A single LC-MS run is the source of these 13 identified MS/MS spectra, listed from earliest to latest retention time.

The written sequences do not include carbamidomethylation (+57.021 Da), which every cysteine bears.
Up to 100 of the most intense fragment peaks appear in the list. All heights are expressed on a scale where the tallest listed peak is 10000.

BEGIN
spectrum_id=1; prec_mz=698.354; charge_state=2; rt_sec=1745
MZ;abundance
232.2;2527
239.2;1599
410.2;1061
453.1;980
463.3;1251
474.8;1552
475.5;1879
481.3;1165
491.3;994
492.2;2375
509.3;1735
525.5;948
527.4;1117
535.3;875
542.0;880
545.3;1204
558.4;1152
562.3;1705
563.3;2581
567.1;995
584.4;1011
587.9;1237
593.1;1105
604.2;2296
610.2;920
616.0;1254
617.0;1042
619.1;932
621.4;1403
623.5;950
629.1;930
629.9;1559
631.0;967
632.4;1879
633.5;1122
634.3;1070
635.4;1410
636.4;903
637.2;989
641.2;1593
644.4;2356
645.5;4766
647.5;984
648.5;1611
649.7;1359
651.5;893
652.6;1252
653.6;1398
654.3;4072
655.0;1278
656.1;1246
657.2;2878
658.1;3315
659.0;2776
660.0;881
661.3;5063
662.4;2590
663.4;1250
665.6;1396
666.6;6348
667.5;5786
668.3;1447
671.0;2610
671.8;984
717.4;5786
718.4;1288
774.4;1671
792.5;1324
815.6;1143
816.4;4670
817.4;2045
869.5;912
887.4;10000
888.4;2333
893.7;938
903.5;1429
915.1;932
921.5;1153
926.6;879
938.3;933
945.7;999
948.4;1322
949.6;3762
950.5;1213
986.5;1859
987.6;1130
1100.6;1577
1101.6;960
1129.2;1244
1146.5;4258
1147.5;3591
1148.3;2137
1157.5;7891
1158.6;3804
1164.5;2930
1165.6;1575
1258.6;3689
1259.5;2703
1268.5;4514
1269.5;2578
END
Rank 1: HTGNVAVLEQDGR 99%
Precursor neutral mass: 1394.693 Da
Peaks accounted for: 232.2 [y2], 604.2 [y5], 717.4 [y6], 816.4 [y7], 887.4 [y8], 986.5 [y9], 1100.6 [y10], 1157.5 [y11], 1258.6 [y12], 629.9 [y12²⁺], 239.2 [b2], 410.2 [b4], 509.3 [b5], 792.5 [b8], 921.5 [b9], 1164.5 [b11], 491.3 [b5-H2O], 492.2 [b5-NH3], 562.3 [b6-H2O], 563.3 [b6-NH3], 661.3 [b7-H2O], 903.5 [b9-H2O], 1146.5 [b11-H2O], 481.3 [a5], 662.4 [b7-H2O M+1], 718.4 [y6 M+1], 817.4 [y7 M+1], 888.4 [y8 M+1], 987.6 [y9 M+1], 1101.6 [y10 M+1], 1147.5 [b11-H2O M+1], 1158.6 [y11 M+1], 1165.6 [b11 M+1], 1259.5 [y12 M+1]

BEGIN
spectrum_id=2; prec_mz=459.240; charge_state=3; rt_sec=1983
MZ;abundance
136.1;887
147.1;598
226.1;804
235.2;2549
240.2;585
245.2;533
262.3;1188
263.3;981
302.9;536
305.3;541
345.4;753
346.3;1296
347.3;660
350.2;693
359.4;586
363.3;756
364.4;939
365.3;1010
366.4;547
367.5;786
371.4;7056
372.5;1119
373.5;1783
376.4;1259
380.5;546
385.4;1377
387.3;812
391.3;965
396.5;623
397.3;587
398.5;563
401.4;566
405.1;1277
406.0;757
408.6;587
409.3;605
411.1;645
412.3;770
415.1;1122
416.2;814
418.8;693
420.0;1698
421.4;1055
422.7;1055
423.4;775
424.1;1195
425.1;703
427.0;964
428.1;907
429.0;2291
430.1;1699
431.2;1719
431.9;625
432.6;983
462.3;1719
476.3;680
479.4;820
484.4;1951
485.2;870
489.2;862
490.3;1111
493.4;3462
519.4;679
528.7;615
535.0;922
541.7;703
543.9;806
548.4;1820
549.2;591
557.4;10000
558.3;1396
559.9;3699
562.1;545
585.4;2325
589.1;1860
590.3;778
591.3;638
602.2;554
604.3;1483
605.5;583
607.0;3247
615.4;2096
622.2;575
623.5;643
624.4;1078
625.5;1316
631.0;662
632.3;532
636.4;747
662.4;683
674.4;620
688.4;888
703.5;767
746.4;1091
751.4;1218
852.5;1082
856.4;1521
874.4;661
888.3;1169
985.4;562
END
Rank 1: YVKPHFNVEDK 99%
Precursor neutral mass: 1374.698 Da
Peaks accounted for: 147.1 [y1], 262.3 [y2], 490.3 [y4], 604.3 [y5], 302.9 [y5²⁺], 751.4 [y6], 376.4 [y6²⁺], 888.3 [y7], 557.4 [y9²⁺], 607.0 [y10²⁺], 625.5 [b5], 615.4 [b10²⁺], 235.2 [a2], 363.3 [a3], 391.3 [b3 or y3], 484.4 [b8-H2O²⁺ or y8-H2O²⁺], 493.4 [y8²⁺ or b8²⁺], 136.1 [immonium Y], 605.5 [y5 M+1]

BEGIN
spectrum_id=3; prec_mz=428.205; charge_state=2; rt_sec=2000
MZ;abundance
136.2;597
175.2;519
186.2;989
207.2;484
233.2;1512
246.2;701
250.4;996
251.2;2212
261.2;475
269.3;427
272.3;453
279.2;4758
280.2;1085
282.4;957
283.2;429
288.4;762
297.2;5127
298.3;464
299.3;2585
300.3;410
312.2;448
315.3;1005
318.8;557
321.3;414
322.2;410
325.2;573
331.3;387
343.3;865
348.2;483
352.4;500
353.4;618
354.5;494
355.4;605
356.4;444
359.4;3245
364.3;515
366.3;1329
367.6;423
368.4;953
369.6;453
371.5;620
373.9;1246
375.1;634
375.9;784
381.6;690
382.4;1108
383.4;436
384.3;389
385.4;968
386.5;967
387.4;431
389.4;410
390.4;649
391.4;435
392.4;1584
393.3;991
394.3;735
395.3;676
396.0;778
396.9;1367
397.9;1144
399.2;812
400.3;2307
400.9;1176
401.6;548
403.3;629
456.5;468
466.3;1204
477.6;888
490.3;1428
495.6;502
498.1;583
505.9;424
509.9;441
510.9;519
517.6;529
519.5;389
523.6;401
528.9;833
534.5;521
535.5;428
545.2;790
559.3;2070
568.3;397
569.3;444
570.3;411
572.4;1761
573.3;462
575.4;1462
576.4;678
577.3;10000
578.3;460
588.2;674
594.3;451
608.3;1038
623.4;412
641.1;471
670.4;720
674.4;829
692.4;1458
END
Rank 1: YDSMAIR 99%
Precursor neutral mass: 854.395 Da
Peaks accounted for: 175.2 [y1], 288.4 [y2], 359.4 [y3], 490.3 [y4], 577.3 [y5], 692.4 [y6], 279.2 [b2], 366.3 [b3], 568.3 [b5], 674.4 [y6-H2O], 261.2 [b2-H2O], 348.2 [b3-H2O], 251.2 [a2], 578.3 [y5 M+1]

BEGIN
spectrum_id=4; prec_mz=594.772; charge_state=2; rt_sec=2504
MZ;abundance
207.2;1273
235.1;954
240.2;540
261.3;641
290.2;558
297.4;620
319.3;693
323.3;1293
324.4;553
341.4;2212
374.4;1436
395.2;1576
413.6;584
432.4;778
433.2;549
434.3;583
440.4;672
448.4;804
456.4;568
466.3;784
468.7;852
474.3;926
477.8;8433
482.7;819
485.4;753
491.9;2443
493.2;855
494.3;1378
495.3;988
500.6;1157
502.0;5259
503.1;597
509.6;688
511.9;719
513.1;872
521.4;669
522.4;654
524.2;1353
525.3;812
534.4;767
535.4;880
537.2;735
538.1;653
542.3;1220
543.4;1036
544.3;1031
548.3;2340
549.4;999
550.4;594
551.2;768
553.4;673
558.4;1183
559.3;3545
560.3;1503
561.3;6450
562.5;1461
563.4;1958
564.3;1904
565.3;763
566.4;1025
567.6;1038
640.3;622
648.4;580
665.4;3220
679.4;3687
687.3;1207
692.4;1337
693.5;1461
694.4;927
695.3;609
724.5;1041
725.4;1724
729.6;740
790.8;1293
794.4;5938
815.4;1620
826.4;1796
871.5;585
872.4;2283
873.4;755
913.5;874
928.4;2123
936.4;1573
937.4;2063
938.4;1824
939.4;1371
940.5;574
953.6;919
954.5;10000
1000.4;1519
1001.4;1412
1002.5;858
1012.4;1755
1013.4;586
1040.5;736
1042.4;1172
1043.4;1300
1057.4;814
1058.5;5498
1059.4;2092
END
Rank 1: AYCEYQLNK 99%
Precursor neutral mass: 1187.529 Da
Peaks accounted for: 261.3 [y2], 665.4 [y5], 794.4 [y6], 954.5 [y7], 477.8 [y7²⁺], 559.3 [y8²⁺], 235.1 [b2], 395.2 [b3], 524.2 [b4], 687.3 [b5], 815.4 [b6], 928.4 [b7], 1042.4 [b8], 485.4 [y4-NH3], 648.4 [y5-NH3], 936.4 [y7-H2O], 937.4 [y7-NH3], 207.2 [a2]

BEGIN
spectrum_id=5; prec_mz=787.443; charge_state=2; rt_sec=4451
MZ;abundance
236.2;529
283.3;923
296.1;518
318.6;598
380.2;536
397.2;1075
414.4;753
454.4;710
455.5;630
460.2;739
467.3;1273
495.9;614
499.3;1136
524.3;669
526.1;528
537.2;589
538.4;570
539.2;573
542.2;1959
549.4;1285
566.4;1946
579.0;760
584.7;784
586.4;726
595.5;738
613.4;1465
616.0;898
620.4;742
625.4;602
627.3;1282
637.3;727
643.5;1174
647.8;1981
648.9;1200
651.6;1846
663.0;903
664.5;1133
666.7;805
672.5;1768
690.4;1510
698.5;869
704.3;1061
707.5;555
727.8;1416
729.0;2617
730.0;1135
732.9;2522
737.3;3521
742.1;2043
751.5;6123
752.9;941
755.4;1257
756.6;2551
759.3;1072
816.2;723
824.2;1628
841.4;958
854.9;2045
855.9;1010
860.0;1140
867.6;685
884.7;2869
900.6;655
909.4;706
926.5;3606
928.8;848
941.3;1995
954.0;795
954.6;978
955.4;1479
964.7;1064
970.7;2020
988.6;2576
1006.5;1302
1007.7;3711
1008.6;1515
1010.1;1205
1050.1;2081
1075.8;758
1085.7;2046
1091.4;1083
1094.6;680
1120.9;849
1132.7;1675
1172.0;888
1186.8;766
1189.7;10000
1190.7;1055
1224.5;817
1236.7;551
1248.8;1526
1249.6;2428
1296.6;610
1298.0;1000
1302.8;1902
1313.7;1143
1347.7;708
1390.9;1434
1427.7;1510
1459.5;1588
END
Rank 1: TGLIGGSGTAEIELKK 99%
Precursor neutral mass: 1572.871 Da
Peaks accounted for: 759.3 [y6], 988.6 [y9], 1075.8 [y10], 1132.7 [y11], 1189.7 [y12], 595.5 [y12²⁺], 1302.8 [y13], 737.3 [y15²⁺], 499.3 [b6], 586.4 [b7], 643.5 [b8], 1186.8 [b13], 1427.7 [b15], 613.4 [y5-NH3], 625.4 [b8-H2O], 926.5 [b11-H2O], 414.4 [a5], 1190.7 [y12 M+1]

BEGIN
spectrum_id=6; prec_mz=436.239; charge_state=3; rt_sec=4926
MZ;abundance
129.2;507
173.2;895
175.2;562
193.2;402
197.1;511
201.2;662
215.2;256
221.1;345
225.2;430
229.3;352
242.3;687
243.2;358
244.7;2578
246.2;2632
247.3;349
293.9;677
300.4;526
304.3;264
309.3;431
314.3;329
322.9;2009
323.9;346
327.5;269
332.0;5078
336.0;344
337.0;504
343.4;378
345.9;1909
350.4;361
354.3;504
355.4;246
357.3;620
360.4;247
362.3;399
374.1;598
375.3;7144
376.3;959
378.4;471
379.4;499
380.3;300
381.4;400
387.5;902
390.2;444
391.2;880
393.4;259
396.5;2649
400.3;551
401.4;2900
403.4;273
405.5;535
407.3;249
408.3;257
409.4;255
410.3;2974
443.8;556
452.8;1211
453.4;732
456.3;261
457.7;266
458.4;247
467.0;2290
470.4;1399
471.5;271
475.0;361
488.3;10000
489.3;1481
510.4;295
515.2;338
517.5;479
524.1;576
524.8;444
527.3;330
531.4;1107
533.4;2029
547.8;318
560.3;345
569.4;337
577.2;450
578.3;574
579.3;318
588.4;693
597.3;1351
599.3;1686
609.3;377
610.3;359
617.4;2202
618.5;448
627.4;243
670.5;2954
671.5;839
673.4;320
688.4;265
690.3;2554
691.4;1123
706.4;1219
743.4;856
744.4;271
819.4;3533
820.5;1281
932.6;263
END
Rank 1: LKLDGYELEAR 99%
Precursor neutral mass: 1305.695 Da
Peaks accounted for: 175.2 [y1], 246.2 [y2], 375.3 [y3], 488.3 [y4], 244.7 [y4²⁺], 617.4 [y5], 391.2 [y6²⁺], 533.4 [y9²⁺], 597.3 [y10²⁺], 242.3 [b2], 470.4 [b4], 527.3 [b5], 690.3 [b6], 345.9 [b6²⁺], 819.4 [b7], 467.0 [b8²⁺], 531.4 [b9²⁺], 599.3 [y5-H2O], 225.2 [b2-NH3], 401.4 [b7-H2O²⁺], 410.3 [b7²⁺ or y7-H2O²⁺], 376.3 [y3 M+1], 471.5 [b4 M+1], 489.3 [y4 M+1], 618.5 [y5 M+1], 691.4 [b6 M+1], 820.5 [b7 M+1]

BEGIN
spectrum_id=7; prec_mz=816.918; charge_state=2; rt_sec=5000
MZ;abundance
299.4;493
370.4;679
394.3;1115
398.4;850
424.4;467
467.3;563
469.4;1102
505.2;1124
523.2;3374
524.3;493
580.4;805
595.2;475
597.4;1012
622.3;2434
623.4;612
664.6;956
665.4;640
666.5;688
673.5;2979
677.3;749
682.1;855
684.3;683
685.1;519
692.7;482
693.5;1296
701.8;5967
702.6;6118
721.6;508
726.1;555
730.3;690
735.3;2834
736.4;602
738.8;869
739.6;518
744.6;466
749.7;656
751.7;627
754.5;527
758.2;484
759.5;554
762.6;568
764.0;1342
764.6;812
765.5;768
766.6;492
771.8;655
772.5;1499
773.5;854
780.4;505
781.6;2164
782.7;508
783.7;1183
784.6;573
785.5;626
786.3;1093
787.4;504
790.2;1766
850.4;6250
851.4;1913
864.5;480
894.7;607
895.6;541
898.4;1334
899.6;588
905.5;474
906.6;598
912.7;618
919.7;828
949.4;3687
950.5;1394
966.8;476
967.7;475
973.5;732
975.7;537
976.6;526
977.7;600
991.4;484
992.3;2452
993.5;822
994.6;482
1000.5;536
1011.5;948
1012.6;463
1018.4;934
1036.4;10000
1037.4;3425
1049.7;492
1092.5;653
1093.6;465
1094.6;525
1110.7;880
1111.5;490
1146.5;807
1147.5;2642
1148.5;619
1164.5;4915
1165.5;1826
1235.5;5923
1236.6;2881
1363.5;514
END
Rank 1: VGLQAQSVDLVECSK 99%
Precursor neutral mass: 1631.821 Da
Peaks accounted for: 523.2 [y4], 622.3 [y5], 735.3 [y6], 850.4 [y7], 949.4 [y8], 1036.4 [y9], 1164.5 [y10], 1235.5 [y11], 1363.5 [y12], 738.8 [y13²⁺], 469.4 [b5], 597.4 [b6], 684.3 [b7], 898.4 [b9], 1011.5 [b10], 1110.7 [b11], 505.2 [y4-H2O], 1018.4 [y9-H2O], 1146.5 [y10-H2O], 1147.5 [y10-NH3], 673.5 [y12-H2O²⁺], 580.4 [b6-NH3], 1092.5 [b11-H2O], 524.3 [y4 M+1], 623.4 [y5 M+1], 736.4 [y6 M+1], 851.4 [y7 M+1], 899.6 [b9 M+1], 950.5 [y8 M+1], 1012.6 [b10 M+1], 1037.4 [y9 M+1], 1148.5 [y10-NH3 M+1], 1165.5 [y10 M+1], 1236.6 [y11 M+1]

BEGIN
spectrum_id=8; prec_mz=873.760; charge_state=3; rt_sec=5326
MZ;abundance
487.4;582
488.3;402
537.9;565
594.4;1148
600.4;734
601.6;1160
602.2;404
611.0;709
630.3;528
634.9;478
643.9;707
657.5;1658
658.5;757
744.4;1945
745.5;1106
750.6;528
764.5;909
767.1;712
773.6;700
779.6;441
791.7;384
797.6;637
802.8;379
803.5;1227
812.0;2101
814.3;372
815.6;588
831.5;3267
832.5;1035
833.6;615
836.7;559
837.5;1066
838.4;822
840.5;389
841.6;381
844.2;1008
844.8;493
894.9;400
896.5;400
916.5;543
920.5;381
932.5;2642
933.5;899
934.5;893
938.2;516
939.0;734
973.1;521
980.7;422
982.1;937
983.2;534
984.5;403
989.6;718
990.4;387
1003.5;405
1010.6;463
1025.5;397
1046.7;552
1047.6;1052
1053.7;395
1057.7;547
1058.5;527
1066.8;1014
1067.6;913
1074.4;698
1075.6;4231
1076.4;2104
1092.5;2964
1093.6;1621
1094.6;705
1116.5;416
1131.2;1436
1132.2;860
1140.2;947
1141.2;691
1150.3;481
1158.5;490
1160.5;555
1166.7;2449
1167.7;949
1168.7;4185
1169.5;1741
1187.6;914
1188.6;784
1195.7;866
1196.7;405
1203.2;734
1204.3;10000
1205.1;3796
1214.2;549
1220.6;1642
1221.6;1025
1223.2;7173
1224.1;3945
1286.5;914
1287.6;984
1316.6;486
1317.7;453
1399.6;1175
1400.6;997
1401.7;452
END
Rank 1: LVAGEGDNCRDVIQCTSSGLQAIR 99%
Precursor neutral mass: 2618.258 Da
Peaks accounted for: 487.4 [y4], 600.4 [y5], 657.5 [y6], 744.4 [y7], 831.5 [y8], 932.5 [y9], 1092.5 [y10], 1220.6 [y11], 989.6 [y17²⁺], 1075.6 [y19²⁺], 1140.2 [y20²⁺], 1168.7 [y21²⁺], 1204.3 [y22²⁺], 916.5 [b9], 1187.6 [b11], 594.4 [b11²⁺], 1286.5 [b12], 643.9 [b12²⁺], 1399.6 [b13], 764.5 [b14²⁺], 894.9 [b16²⁺], 982.1 [b18²⁺], 1010.6 [b19²⁺], 1166.7 [b22²⁺], 1223.2 [b23²⁺], 1131.2 [b21²⁺ or y20-H2O²⁺], 658.5 [y6 M+1], 745.5 [y7 M+1], 832.5 [y8 M+1], 933.5 [y9 M+1], 1093.6 [y10 M+1], 1188.6 [b11 M+1], 1221.6 [y11 M+1], 1400.6 [b13 M+1]

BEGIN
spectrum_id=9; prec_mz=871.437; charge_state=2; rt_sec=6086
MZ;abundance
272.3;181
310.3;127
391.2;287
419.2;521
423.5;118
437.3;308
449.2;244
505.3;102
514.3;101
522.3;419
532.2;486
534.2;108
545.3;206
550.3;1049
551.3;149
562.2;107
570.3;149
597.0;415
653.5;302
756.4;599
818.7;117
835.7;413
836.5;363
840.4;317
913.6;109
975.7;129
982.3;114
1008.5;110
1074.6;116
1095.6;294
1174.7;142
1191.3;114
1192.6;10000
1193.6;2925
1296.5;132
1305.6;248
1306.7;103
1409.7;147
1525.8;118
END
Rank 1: SDSFIPSSNYVVIDAK 90%
Precursor neutral mass: 1740.859 Da
Peaks accounted for: 545.3 [y5], 1095.6 [y10], 1192.6 [y11], 597.0 [y11²⁺], 1305.6 [y12], 653.5 [y12²⁺], 437.3 [b4], 550.3 [b5], 1409.7 [b13], 419.2 [b4-H2O], 532.2 [b5-H2O], 522.3 [a5], 551.3 [b5 M+1], 1193.6 [y11 M+1], 1306.7 [y12 M+1]

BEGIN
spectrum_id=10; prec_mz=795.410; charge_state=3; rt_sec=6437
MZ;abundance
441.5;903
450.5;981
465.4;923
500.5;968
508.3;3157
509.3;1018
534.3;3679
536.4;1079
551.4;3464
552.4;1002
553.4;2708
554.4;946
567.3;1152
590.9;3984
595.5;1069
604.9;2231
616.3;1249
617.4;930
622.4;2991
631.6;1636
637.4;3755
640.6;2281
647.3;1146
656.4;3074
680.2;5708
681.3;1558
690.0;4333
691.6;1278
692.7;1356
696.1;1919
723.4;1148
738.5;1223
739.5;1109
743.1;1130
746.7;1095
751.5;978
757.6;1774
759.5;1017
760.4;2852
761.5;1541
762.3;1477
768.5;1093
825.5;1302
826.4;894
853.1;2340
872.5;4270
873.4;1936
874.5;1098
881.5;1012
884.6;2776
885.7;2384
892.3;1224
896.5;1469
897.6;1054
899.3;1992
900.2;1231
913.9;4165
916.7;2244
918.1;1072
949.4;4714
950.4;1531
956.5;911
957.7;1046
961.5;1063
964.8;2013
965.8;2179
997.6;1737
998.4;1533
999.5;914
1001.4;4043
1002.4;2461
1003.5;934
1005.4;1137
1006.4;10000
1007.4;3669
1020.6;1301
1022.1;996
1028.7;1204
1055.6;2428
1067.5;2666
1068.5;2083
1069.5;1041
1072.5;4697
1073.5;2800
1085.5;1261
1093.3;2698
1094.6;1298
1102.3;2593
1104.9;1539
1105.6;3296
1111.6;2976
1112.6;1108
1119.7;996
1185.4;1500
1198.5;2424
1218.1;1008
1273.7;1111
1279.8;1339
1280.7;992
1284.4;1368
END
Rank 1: LNILVSNAATNPAVGGVLECDEK 99%
Precursor neutral mass: 2383.208 Da
Peaks accounted for: 680.2 [y5], 949.4 [y8], 1006.4 [y9], 1105.6 [y10], 637.4 [y12²⁺], 916.7 [y18²⁺], 553.4 [b5], 825.5 [b8], 896.5 [b9], 1111.6 [b11], 604.9 [b12²⁺], 1279.8 [b13], 690.0 [b14²⁺], 853.1 [b18²⁺], 1119.7 [b22²⁺], 536.4 [b5-NH3], 622.4 [b6-H2O], 997.6 [b10 or b20²⁺], 554.4 [b5 M+1], 681.3 [y5 M+1], 826.4 [b8 M+1], 897.6 [b9 M+1], 950.4 [y8 M+1], 1007.4 [y9 M+1], 1112.6 [b11 M+1], 1280.7 [b13 M+1]

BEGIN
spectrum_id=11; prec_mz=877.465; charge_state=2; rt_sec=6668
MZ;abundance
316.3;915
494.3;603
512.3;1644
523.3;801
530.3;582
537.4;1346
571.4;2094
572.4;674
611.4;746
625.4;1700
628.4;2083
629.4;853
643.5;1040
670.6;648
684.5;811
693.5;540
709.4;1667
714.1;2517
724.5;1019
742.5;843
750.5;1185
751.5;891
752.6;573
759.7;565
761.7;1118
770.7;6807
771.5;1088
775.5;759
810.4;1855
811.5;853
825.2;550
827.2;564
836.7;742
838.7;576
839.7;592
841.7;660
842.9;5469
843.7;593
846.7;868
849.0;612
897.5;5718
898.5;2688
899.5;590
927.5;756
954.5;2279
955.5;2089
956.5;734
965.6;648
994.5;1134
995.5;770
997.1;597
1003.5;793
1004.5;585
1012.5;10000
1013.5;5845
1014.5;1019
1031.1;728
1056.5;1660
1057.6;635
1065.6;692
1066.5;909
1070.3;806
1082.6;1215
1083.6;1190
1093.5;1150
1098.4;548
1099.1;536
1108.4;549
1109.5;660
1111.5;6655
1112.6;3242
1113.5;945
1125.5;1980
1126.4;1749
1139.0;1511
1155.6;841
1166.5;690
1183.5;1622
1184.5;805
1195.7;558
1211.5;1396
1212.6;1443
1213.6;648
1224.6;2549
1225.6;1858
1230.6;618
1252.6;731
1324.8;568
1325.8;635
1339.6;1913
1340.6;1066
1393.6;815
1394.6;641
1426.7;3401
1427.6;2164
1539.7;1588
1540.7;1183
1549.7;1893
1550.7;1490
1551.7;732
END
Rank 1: TILSDLVDSTGDYVKK 99%
Precursor neutral mass: 1752.915 Da
Peaks accounted for: 537.4 [y4], 709.4 [y6], 810.4 [y7], 897.5 [y8], 1012.5 [y9], 1111.5 [y10], 1224.6 [y11], 1339.6 [y12], 1426.7 [y13], 714.1 [y13²⁺], 1539.7 [y14], 770.7 [y14²⁺], 530.3 [b5], 643.5 [b6], 742.5 [b7], 512.3 [b5-H2O], 625.4 [b6-H2O], 811.5 [y7 M+1], 898.5 [y8 M+1], 1013.5 [y9 M+1], 1112.6 [y10 M+1], 1225.6 [y11 M+1], 1340.6 [y12 M+1], 1427.6 [y13 M+1], 1540.7 [y14 M+1]

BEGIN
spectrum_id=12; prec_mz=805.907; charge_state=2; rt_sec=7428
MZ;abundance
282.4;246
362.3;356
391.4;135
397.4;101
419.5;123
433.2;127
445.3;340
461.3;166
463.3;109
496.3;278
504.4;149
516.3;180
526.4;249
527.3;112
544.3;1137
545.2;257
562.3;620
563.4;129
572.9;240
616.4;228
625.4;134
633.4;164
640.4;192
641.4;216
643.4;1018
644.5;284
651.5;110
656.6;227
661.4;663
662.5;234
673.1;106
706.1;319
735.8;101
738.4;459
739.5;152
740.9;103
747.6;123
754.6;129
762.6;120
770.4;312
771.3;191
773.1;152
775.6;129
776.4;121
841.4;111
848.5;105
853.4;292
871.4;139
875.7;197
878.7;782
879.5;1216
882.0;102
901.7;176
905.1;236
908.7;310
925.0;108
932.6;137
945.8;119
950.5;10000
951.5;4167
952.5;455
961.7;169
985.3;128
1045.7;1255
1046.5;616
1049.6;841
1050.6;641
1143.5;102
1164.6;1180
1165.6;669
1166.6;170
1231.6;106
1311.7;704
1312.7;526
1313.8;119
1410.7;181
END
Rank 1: VTVFDVPDSFLTDR 99%
Precursor neutral mass: 1609.799 Da
Peaks accounted for: 738.4 [y6], 853.4 [y7], 950.5 [y8], 1049.6 [y9], 1164.6 [y10], 1311.7 [y11], 656.6 [y11²⁺], 706.1 [y12²⁺], 562.3 [b5], 661.4 [b6], 544.3 [b5-H2O], 643.4 [b6-H2O], 545.2 [b5-H2O M+1], 563.4 [b5 M+1], 644.5 [b6-H2O M+1], 662.5 [b6 M+1], 739.5 [y6 M+1], 951.5 [y8 M+1], 1050.6 [y9 M+1], 1165.6 [y10 M+1], 1312.7 [y11 M+1]

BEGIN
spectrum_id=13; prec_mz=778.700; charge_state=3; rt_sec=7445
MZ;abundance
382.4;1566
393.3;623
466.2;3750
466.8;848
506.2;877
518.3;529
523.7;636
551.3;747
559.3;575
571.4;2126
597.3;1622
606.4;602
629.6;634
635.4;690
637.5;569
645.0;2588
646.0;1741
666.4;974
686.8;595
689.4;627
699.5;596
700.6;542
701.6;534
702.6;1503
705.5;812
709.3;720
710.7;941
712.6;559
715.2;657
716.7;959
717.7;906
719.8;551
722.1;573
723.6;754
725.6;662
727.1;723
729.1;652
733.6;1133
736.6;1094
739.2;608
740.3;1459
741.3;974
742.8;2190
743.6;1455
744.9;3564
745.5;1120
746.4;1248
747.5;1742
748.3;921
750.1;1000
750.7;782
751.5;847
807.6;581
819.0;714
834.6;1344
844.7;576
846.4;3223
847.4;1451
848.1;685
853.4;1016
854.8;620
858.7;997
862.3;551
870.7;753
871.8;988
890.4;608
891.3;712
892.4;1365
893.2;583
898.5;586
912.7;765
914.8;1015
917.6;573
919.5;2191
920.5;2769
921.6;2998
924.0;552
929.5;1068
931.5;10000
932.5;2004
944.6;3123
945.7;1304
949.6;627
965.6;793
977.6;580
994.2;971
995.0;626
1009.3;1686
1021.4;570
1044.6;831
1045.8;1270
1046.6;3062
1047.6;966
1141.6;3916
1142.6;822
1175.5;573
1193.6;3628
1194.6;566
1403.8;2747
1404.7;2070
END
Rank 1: CSVGFPVVAEFPIPAPCGCNR 99%
Precursor neutral mass: 2333.078 Da
Peaks accounted for: 506.2 [y4], 666.4 [y5], 382.4 [y6²⁺], 931.5 [y8], 466.2 [y8²⁺], 1141.6 [y10], 571.4 [y10²⁺], 645.0 [y11²⁺], 709.3 [y12²⁺], 744.9 [y13²⁺], 892.4 [y16²⁺], 551.3 [b5], 747.5 [b7], 846.4 [b8], 917.6 [b9], 1046.6 [b10], 1193.6 [b11], 597.3 [b11²⁺], 1403.8 [b13], 702.6 [b13²⁺], 746.4 [y6-NH3], 748.3 [b7 M+1], 847.4 [b8 M+1], 932.5 [y8 M+1], 1047.6 [b10 M+1], 1142.6 [y10 M+1], 1194.6 [b11 M+1], 1404.7 [b13 M+1]

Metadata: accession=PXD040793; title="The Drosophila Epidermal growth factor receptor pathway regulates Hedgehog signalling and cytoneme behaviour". Sample source (organism): Drosophila melanogaster. The study asks how the EGFR pathway regulates Hedgehog signalling and cytoneme behaviour in Drosophila epithelia, with a focus on the Hh co-receptor Ihog. To find Ihog-binding proteins, larvae expressing Ihog-RFP or RFP alone were lysed, the tagged proteins were pulled down with RFP-Trap beads, and the co-precipitated proteins were identified by LC-MS/MS. Recorded for this sample: material: whole larvae; genotype: act-Gal4, Gal80ts > UAS-Ihog-RFP; treatment: RFP-Trap pull-down of Ihog-RFP; time: 18 h transgene expression; extract: RFP-Trap immunoprecipitate. Enzyme used for proteolysis: trypsin. Instrument and fragmentation method: LTQ Orbitrap Velos, CID. Low-resolution MS/MS; allow 0.5 m/z on fragment masses.